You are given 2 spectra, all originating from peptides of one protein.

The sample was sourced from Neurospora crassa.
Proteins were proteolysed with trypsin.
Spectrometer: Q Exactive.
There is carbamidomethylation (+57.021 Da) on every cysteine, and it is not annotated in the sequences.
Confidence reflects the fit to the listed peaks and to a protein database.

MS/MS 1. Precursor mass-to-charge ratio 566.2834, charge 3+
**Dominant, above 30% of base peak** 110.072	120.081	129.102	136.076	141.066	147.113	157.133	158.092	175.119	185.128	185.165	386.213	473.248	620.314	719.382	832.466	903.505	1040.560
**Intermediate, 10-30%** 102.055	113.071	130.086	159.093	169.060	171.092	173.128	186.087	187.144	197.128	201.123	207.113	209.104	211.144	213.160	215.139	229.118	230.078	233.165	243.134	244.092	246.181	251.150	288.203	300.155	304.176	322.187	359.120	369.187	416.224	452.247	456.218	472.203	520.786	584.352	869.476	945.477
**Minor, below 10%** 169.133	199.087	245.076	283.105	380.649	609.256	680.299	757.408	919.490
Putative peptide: NANDEIHALVFSPNR, 99%
Explained peaks: 110.072 (imm H), 120.081 (imm F), 158.092 (a2), 620.314 (y5), 157.133 (AL-28 internal), 903.505 (y8), 832.466 (y7), 719.382 (y6), 175.119 (y1), 473.248 (y4), 1040.560 (y9), 386.213 (y3), 185.165 (LV-28 internal), 185.128 (AL internal), 186.087 (b2), 209.104 (HA internal), 359.120 (NDE internal), 369.187 (y3-17), 215.139 (EI-28 internal), 230.078 (ND internal), 472.203 (NDEI internal), 520.786 (y9^2), 322.187 (IHA internal), 251.150 (IH internal), 456.218 (y4-17), 169.060 (b2-17), 102.055 (imm E), 213.160 (LV internal), 243.134 (EI internal), 283.105 (b3-17), 245.076 (DE internal)

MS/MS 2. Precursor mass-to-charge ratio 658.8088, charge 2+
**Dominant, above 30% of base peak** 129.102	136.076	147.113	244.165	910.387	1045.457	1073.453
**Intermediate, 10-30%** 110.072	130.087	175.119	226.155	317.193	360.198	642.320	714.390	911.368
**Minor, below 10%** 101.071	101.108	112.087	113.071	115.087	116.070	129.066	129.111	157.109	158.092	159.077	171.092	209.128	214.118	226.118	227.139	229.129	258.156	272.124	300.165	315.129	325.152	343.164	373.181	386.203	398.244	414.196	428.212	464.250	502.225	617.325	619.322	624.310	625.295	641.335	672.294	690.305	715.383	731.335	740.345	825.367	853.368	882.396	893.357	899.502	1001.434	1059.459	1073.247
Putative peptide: TRDETSYGYPK, 99%
Explained peaks: 244.165 (y2), 1045.457 (a9), 136.076 (imm Y), 910.387 (b8), 129.102 (y1-18), 1073.453 (b9), 147.113 (y1), 226.155 (y2-18), 130.087 (y1-17), 882.396 (a8), 502.225 (b4), 373.181 (b3), 853.368 (b7), 690.305 (b6), 227.139 (y2-17), 101.108 (imm K), 112.087 (imm R-17), 258.156 (b2), 464.250 (y4), 1059.459 (y9), 893.357 (b8-17), 672.294 (b6-18)

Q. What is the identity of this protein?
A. Small ribosomal subunit protein RACK1 (cpc-2, Q01369).

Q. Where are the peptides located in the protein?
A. TRDETSYGYPK (46-56), NANDEIHALVFSPNR (231-245).

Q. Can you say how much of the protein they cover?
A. 26 of 316 residues covered (8%).